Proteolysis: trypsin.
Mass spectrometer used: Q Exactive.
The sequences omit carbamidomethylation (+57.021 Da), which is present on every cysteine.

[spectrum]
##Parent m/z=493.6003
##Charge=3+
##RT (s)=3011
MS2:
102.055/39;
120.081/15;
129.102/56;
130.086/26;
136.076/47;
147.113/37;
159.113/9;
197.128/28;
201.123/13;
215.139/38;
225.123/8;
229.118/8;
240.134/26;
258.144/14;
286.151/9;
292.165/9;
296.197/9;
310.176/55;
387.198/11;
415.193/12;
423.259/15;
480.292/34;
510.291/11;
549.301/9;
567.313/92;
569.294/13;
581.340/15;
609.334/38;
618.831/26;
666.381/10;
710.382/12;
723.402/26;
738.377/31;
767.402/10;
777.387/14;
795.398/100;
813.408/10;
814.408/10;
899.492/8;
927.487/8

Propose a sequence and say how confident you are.
ELVREEGVGSLYK [99%]

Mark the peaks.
[(102.055, "a1"), (129.102, "y1-H2O"), (130.086, "y1-NH3"), (136.076, "Imm-Y"), (147.113, "y1"), (201.123, "internal-SL"), (215.139, "a2"), (225.123, "b2-H2O"), (240.134, "internal-GSL-H2O"), (258.144, "internal-GSL"), (286.151, "internal-RE"), (292.165, "y2-H2O"), (310.176, "y2"), (415.193, "internal-REE"), (423.259, "y3"), (480.292, "b4-H2O"), (510.291, "y4"), (549.301, "y5-H2O"), (567.313, "y5"), (569.294, "y10++"), (609.334, "b5-H2O"), (618.831, "y11++"), (666.381, "y6"), (723.402, "y7"), (738.377, "b6-H2O"), (795.398, "b7-H2O"), (813.408, "b7"), (814.408, "b7 13C")]

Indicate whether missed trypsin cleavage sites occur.
1 (after R4).

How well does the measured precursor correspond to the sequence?
Calculated m/z 493.5998 implies an error of +1.0 ppm.

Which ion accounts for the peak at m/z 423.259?
The ion y3 accounts for m/z 423.259: the last 3 residues (LYK), charge 1+.

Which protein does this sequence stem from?
Mitochondrial carnitine/acylcarnitine carrier protein (A0A8C4ERX5), residues 324 to 336; the same sequence is also encoded elsewhere (other genes: 3).